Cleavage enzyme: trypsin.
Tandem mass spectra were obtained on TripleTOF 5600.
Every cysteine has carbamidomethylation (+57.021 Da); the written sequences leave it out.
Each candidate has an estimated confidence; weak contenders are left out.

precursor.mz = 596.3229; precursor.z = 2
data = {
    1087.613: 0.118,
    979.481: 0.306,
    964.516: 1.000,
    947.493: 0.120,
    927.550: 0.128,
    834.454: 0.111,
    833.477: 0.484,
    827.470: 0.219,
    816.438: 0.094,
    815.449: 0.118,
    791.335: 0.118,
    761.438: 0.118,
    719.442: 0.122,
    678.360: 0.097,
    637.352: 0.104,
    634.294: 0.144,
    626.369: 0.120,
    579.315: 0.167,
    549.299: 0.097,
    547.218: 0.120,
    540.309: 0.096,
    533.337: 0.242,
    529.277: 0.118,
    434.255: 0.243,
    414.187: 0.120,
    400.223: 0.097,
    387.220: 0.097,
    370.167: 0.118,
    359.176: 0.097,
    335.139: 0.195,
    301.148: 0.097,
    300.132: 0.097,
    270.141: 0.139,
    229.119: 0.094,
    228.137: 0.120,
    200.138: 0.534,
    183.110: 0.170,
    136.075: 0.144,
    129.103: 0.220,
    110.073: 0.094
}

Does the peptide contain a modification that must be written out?
No.

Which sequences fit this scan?
NLMNSVVSTVK
Confidence in the match: secure

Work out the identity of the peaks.
964.52: y9; 200.14: a2; 833.48: y8; 434.26: y4; 533.34: y5; 129.10: y1-H2O; 719.44: y7; 228.14: b2; 947.49: y9-NH3; 815.45: y8-H2O; 359.18: b3; 400.22: int. NSVV; 816.44: y8-NH3

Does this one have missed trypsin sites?
It has none.

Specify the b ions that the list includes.
b2 and b3.

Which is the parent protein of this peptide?
Catenin alpha-1 (ctnna1, A0A8C2EBV9), residues 857 to 867; the same sequence is also encoded elsewhere (other genes: 47).

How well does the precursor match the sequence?
m/z (calc) = 596.3237; error = -1.4 ppm.